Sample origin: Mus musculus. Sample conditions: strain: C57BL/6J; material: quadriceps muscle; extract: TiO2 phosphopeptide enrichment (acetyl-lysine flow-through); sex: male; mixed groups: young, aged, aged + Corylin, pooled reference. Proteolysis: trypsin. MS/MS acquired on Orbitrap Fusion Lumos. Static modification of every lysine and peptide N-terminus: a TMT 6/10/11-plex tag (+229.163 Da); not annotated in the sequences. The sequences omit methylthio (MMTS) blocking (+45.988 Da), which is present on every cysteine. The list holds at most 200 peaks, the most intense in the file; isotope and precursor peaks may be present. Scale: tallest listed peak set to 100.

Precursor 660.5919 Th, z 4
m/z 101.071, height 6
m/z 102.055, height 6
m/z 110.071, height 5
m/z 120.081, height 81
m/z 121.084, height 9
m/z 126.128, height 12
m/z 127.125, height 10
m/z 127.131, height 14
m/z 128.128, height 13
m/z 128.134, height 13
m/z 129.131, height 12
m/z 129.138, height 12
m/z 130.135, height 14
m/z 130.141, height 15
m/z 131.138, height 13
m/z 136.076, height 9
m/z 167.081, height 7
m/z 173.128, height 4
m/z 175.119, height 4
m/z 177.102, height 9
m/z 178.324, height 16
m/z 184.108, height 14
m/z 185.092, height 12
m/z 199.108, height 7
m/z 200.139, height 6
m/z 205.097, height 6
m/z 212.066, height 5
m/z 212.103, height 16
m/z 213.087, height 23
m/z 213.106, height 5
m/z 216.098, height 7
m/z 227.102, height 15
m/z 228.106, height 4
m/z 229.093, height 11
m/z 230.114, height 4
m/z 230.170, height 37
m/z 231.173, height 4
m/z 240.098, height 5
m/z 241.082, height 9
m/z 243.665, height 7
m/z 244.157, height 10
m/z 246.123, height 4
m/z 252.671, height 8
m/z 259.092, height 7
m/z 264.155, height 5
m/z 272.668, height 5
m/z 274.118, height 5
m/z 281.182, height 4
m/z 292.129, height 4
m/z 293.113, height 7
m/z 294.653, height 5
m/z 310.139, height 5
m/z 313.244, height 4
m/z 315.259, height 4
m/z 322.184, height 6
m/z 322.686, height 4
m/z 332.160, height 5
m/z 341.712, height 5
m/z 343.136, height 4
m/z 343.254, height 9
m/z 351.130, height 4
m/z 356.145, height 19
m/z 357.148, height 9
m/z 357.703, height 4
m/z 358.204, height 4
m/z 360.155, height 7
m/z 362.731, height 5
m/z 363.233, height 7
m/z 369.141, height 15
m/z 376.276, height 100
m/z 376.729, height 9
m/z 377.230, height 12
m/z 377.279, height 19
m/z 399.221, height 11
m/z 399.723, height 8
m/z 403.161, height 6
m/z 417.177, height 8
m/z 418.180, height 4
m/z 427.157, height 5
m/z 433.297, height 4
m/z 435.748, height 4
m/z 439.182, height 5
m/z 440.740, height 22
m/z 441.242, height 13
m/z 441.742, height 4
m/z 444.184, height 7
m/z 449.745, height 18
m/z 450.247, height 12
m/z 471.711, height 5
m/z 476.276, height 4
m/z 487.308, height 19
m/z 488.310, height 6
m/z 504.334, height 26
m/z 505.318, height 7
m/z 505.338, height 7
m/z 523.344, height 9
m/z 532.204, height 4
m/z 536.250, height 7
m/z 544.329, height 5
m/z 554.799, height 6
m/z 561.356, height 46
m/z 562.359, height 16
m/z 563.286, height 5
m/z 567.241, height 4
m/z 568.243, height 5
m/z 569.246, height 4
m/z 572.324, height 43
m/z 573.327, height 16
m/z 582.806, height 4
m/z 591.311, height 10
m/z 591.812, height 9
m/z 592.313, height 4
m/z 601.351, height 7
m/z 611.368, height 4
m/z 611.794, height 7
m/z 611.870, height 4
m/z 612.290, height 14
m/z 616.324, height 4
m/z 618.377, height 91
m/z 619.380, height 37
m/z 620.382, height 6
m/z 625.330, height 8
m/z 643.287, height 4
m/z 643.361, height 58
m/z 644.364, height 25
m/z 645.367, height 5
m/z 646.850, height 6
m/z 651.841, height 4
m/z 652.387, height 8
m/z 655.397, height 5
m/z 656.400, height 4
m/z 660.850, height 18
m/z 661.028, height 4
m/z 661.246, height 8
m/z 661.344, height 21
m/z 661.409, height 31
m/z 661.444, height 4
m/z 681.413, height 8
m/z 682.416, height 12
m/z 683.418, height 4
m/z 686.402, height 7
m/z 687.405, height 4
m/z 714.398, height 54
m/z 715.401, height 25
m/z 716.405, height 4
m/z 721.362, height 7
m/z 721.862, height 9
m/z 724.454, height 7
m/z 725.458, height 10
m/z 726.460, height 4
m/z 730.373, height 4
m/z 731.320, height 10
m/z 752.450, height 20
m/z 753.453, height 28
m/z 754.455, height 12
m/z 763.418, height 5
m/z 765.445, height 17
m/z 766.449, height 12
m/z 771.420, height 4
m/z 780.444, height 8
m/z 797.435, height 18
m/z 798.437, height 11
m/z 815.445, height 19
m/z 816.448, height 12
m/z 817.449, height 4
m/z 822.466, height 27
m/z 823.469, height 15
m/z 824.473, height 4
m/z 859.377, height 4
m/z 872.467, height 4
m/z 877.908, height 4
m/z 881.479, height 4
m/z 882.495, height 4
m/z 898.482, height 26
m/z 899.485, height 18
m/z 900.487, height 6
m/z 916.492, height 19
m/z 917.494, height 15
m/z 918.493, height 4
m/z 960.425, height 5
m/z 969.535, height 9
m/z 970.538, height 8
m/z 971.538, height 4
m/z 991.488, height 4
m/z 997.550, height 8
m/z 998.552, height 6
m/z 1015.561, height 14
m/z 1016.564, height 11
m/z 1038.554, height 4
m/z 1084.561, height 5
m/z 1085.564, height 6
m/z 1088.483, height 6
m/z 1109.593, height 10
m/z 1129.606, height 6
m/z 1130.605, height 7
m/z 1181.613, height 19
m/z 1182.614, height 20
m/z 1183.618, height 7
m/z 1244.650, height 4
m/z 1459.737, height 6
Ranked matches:
  IGGDAATTVNNNTPDFGFGGQK (prob. 0.99)
Modified residues: only the fixed ones
Calculated monoisotopic mass: 2638.3393 Da
Precursor error: -0.3 ppm
Share of listed intensity explained: 63%
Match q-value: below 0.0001
Taxon: Mus musculus
Measured neutral mass: 2638.338 Da
Order not shown by the fragments: G2-D4, N11-T13
Fragment assignments: 376.276: y1 +K; 504.334: y2 +Q; 252.671: y2++; 561.356: y3 +G; 281.182: y3++; 618.377: y4 +G; 765.445: y5 +F; 822.466: y6 +G; 969.535: y7 +F; 1084.561: y8 +D; 1181.613: y9 +P; 591.311: y9++; 343.254: b1 +I; 572.324: b4 +GGD; 643.361: b5 +A; 714.398: b6 +A; 815.445: b7 +T; 916.492: b8 +T; 1015.561: b9 +V; 1129.606: b10 +N; 487.308: y2-NH3; 244.157: y2-NH3++; 544.329: y3-NH3; 272.668: y3-NH3++; 601.351: y4-NH3; 797.435: b7-H2O; 898.482: b8-H2O; 997.550: b9-H2O; 315.259: a1; 686.402: a6; 177.102: internal-FG-CO; 185.092: internal-PD-CO; 199.108: internal-TP; 205.097: internal-FG; 213.087: internal-PD; 216.098: internal-NT; 229.093: internal-NN; 343.136: internal-NNN; 360.155: internal-PDF; 417.177: internal-PDFG; 444.184: internal-NNNT; 101.071: Q immonium; 120.081: F immonium; 230.170: intact tag; 126.128: reporter; 127.125: reporter; 127.131: reporter; 128.128: reporter; 128.134: reporter; 129.131: reporter; 129.138: reporter; 130.135: reporter; 130.141: reporter; 131.138: reporter; 121.084: F immonium 13C; 231.173: intact tag 13C; 377.279: y1 13C; 418.180: internal-PDFG 13C; 488.310: y2-NH3 13C; 505.338: y2 13C; 562.359: y3 13C; 573.327: b4 13C; 591.812: y9++ 13C; 592.313: y9++ 13C2; 619.380: y4 13C; 620.382: y4 13C2; 644.364: b5 13C; 645.367: b5 13C2; 687.405: a6 13C; 715.401: b6 13C; 716.405: b6 13C2; 766.449: y5 13C; 798.437: b7-H2O 13C; 816.448: b7 13C; 817.449: b7 13C2; 823.469: y6 13C; 824.473: y6 13C2; 899.485: b8-H2O 13C; 900.487: b8-H2O 13C2; 917.494: b8 13C; 918.493: b8 13C2; 970.538: y7 13C; 971.538: y7 13C2; 998.552: b9-H2O 13C; 1016.564: b9 13C; 1085.564: y8 13C; 1130.605: b10 13C; 1182.614: y9 13C; 1183.618: y9 13C2